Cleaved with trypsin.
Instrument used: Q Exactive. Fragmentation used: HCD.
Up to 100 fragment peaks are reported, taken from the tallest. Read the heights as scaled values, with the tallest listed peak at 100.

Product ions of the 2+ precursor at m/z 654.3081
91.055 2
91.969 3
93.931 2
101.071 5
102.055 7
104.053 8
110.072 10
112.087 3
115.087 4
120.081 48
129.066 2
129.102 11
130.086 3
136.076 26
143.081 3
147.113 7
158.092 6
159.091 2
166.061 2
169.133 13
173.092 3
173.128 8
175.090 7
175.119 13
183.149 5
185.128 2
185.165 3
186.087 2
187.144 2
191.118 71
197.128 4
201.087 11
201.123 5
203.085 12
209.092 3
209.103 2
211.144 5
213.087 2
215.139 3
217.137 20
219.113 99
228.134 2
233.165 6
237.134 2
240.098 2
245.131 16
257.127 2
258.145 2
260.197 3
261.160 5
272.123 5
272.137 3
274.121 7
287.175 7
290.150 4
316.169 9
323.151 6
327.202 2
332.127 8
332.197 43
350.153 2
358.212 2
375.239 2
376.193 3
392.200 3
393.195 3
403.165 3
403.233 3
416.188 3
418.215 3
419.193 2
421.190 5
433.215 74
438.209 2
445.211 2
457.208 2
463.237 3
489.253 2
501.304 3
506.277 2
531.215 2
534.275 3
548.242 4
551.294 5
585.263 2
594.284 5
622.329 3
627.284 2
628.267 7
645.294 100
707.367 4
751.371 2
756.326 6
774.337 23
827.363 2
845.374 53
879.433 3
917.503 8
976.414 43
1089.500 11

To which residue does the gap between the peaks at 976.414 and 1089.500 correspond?
The distance between the peaks is 113.086, which fits the residue mass of leucine or isoleucine (L/I), 113.084.

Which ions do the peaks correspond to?
- y1 +R, 175.119
- y3 +SN, 376.193
- y4 +G, 433.215
- y5 +D, 548.242
- y6 +P, 645.294
- y6^2+, 323.151
- y7 +E, 774.337
- y8 +A, 845.374
- y9 +M, 976.414
- y10 +I, 1089.500
- b2 +AF, 219.113
- b3 +I, 332.197
- b4 +M, 463.237
- b5 +A, 534.275
- y1-NH3, 158.092
- y2-NH3, 272.137
- y4-NH3, 416.188
- y5-NH3, 531.215
- y6-H2O, 627.284
- y6-NH3, 628.267
- y7-H2O, 756.326
- y8-H2O, 827.363
- a2, 191.118
- a5, 506.277
- internal AE-CO, 173.092
- internal MA-CO, 175.090
- internal AE, 201.087
- internal MA, 203.085
- internal PD, 213.087
- internal IM-CO, 217.137
- internal FI-CO, 233.165
- internal IM, 245.131
- internal FI, 261.160
- internal IMA, 316.169
- internal MAE, 332.127
- internal FIM, 392.200
- internal IMAE, 445.211
- immonium E, 102.055
- immonium M, 104.053
- immonium R-NH3, 112.087
- immonium F, 120.081

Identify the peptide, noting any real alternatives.
AFIMAEPDGSNR
Probability correct: 99%

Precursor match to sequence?
Theory gives m/z 654.3061; the error is then +3.1 ppm.

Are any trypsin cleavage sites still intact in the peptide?
No missed sites.

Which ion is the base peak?
That peak, m/z 645.294, is y6: the last 6 residues (PDGSNR), charge 1+.